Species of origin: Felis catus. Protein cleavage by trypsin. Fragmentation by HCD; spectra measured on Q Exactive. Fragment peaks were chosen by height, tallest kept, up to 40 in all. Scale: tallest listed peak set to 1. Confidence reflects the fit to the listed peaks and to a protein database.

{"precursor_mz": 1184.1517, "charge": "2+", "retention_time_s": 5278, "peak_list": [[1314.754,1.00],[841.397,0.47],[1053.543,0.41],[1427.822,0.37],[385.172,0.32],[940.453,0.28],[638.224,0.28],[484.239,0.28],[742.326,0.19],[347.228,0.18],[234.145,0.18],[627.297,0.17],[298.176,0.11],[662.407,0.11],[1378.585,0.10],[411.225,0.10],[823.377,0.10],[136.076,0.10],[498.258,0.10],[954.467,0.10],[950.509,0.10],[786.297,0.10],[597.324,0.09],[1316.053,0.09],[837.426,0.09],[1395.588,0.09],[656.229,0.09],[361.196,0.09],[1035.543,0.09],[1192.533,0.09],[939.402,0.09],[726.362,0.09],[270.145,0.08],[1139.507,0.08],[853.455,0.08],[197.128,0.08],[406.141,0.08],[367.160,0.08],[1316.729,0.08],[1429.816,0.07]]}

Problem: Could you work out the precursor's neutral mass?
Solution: 2366.289 Da, from (m/z − 1.00728) × 2.

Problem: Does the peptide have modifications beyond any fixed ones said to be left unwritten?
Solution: Nope.

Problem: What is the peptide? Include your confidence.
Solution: VPTADLEDVLPLAEEITTILSK (0.98)

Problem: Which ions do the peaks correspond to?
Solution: b2 = 197.128, y2 = 234.145, int(PTA) = 270.145, b3 = 298.176, y3 = 347.228, int(PTAD) = 385.172, int(PLAE) = 411.225, b5 = 484.239, int(PTADL) = 498.258, b6 = 597.324, int(PTADLE) = 627.297, y6 = 662.407, b7 = 726.362, b8-H2O = 823.377, b8 = 841.397, b9 = 940.453, b10-H2O = 1035.543, b10 = 1053.543, y12 = 1314.754, y13 = 1427.822

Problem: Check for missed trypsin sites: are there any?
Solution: No missed sites.